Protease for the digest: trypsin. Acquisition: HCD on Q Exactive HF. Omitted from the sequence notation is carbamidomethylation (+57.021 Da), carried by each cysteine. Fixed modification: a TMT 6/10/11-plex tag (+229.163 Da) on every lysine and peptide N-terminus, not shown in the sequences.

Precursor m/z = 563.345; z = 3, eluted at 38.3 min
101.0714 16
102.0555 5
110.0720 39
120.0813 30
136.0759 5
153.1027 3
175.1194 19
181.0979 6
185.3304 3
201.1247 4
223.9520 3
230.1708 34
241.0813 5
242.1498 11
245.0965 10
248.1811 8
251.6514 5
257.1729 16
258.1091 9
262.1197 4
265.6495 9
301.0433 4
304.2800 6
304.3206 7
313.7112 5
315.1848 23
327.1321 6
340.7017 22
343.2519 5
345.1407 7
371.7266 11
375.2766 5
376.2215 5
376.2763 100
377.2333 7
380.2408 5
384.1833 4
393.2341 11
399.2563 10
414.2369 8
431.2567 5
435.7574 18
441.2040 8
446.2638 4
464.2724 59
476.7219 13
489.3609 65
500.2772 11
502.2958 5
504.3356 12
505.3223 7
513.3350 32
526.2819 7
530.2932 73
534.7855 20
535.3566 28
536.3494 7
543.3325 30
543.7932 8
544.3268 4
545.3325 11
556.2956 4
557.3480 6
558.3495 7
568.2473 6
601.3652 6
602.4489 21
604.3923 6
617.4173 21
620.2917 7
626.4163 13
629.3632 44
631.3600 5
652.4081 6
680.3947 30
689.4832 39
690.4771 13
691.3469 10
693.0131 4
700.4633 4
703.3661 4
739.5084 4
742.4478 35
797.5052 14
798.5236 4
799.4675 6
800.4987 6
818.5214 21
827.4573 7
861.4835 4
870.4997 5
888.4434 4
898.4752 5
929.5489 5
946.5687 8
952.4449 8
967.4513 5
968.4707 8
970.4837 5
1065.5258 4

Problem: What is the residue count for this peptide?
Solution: It contains 10 residues.

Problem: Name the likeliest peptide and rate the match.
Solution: YHVLQESLIK (confidence 0.99)

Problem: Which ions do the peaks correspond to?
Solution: 101.0714 [immonium Q], 102.0555 [immonium E], 110.0720 [immonium H], 136.0759 [immonium Y], 201.1247 [int. SL], 230.1708 [tag ion], 242.1498 [int. LQ], 258.1091 [int. QE], 265.6495 [b2(2+)], 315.1848 [b3(2+)], 327.1321 [int. QES-H2O], 345.1407 [int. QES], 371.7266 [b4(2+)], 376.2763 [y1], 393.2341 [b1], 435.7574 [b5(2+)], 489.3609 [y2], 500.2772 [b6(2+)], 502.2958 [a2], 530.2932 [b2], 534.7855 [b7-H2O(2+)], 543.7932 [b7(2+)], 557.3480 [precursor-H2O(3+)], 601.3652 [a3], 602.4489 [y3], 629.3632 [b3], 689.4832 [y4], 742.4478 [b4], 800.4987 [y5-H2O], 818.5214 [y5], 870.4997 [b5], 929.5489 [y6-NH3], 946.5687 [y6]
Likely also present: DGM(+15.99)AFNALIHK, 3+, precursor 564.32. Ions: 513.3350 [y2], 620.2917 [b4], 626.4163 [y3], 739.5084 [y4], 952.4449 [b7], 1065.5258 [b8]